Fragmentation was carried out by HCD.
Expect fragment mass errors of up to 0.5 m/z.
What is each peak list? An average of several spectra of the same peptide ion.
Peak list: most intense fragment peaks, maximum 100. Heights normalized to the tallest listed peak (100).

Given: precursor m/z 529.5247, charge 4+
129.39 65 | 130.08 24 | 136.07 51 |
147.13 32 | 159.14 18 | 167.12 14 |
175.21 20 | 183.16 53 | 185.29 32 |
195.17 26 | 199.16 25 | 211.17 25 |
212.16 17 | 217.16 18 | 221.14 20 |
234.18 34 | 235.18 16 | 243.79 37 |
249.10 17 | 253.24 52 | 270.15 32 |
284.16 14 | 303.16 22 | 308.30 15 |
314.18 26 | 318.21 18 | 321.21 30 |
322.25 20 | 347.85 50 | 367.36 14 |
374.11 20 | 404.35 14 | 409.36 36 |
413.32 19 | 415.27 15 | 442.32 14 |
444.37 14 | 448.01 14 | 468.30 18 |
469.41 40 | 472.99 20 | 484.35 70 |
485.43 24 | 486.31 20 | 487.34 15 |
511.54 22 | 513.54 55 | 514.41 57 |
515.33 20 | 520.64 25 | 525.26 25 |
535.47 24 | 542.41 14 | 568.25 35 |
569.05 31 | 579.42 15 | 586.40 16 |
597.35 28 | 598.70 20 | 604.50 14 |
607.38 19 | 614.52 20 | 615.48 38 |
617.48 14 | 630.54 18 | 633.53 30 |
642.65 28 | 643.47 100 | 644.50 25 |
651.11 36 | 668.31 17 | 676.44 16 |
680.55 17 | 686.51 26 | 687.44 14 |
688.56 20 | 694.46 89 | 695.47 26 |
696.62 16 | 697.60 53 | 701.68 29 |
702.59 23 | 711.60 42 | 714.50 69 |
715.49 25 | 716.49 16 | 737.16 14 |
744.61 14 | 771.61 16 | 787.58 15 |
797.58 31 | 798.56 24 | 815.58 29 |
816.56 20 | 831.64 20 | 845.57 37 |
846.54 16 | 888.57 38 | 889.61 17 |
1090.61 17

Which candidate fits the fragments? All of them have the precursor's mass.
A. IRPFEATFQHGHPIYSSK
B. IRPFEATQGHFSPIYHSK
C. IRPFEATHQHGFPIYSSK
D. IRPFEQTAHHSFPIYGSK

Selected: A, IRPFEATFQHGHPIYSSK. Matched b and y ions by option: 31 for A, 23 for B, 25 for C and 17 for D.

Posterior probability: 99%
Assigned peaks: 136.07 Y immonium | 147.13 y1 | 217.16 y2-NH3 | 234.18 y2 | 253.24 b2-NH3 | 270.15 b2 | 321.21 y3 | 347.85 y6++ | 367.36 b3 | 484.35 y4 | 485.43 y4 isotope | 513.54 y9++ | 514.41 b4 | 515.33 b4 isotope | 579.42 y5-H2O | 597.35 y5 | 614.52 b10++ | 643.47 b5 | 644.50 b5 isotope | 651.11 y11++ | 676.44 y6-H2O | 686.51 a6 | 694.46 y6 | 695.47 y6 isotope | 701.68 y12++ | 711.60 b12++ | 714.50 b6 | 715.49 b6 isotope | 737.16 y13++ | 815.58 b7 | 831.64 y7 | 888.57 y8 | 889.61 y8 isotope | 1090.61 b9